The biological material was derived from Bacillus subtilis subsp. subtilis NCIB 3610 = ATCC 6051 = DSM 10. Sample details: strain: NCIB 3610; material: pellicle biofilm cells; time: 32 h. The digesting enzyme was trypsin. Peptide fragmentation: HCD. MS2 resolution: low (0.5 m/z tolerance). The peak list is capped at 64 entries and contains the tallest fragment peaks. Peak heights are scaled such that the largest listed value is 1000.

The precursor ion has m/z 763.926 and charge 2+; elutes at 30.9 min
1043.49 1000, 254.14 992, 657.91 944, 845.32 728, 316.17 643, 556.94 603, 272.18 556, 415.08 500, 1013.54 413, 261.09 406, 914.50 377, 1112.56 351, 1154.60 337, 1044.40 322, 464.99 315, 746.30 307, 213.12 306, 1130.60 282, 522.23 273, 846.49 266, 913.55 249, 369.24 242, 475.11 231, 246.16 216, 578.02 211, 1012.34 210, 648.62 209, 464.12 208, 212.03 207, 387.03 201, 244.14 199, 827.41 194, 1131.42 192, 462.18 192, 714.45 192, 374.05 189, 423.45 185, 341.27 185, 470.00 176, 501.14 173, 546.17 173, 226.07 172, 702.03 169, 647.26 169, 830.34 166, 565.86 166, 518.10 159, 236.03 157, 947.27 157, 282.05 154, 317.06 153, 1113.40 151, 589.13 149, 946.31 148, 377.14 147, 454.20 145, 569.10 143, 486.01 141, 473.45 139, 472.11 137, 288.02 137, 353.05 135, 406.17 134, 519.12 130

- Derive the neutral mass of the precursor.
  1525.837 Da, from (m/z − 1.00728) × 2.

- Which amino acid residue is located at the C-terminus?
  Lysine (K)

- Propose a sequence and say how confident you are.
  VLPSSPTPTTATINK
Match confidence: secure, 99%
Runners-up: -

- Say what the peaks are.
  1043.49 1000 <y10+>, 254.14 992 <n/a>, 657.91 944 <y13++>, 845.32 728 <y8+>, 316.17 643 <n/a>, 556.94 603 <n/a>, 272.18 556 <n/a>, 415.08 500 <n/a>, 1013.54 413 <n/a>, 261.09 406 <y2+>, 914.50 377 <n/a>, 1112.56 351 <n/a>, 1154.60 337 <n/a>, 1044.40 322 <y10+ isotope>, 464.99 315 <n/a>, 746.30 307 <n/a>, 213.12 306 <b2+>, 1130.60 282 <y11+>, 522.23 273 <y10++>, 846.49 266 <y8+ isotope>, 913.55 249 <n/a>, 369.24 242 <a4+>, 475.11 231 <y4+>, 246.16 216 <n/a>, 578.02 211 <n/a>, 1012.34 210 <n/a>, 648.62 209 <n/a>, 464.12 208 <n/a>, 212.03 207 <n/a>, 387.03 201 <n/a>, 244.14 199 <n/a>, 827.41 194 <y8-H2O+>, 1131.42 192 <y11+ isotope>, 462.18 192 <n/a>, 714.45 192 <y14++>, 374.05 189 <y3+>, 423.45 185 <y8++>, 341.27 185 <n/a>, 470.00 176 <n/a>, 501.14 173 <n/a>, 546.17 173 <y5+>, 226.07 172 <n/a>, 702.03 169 <n/a>, 647.26 169 <y6+>, 830.34 166 <n/a>, 565.86 166 <y11++>, 518.10 159 <n/a>, 236.03 157 <n/a>, 947.27 157 <n/a>, 282.05 154 <n/a>, 317.06 153 <n/a>, 1113.40 151 <n/a>, 589.13 149 <n/a>, 946.31 148 <y9+>, 377.14 147 <n/a>, 454.20 145 <n/a>, 569.10 143 <n/a>, 486.01 141 <n/a>, 473.45 139 <n/a>, 472.11 137 <n/a>, 288.02 137 <n/a>, 353.05 135 <n/a>, 406.17 134 <n/a>, 519.12 130 <n/a>

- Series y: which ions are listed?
  y2, y3, y4, y5, y6, y8, y9, y10, y11, y13 and y14.

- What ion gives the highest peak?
  m/z: 1043.49 | Ion: y10+ | Description: the last 10 residues (PTPTTATINK), charge 1+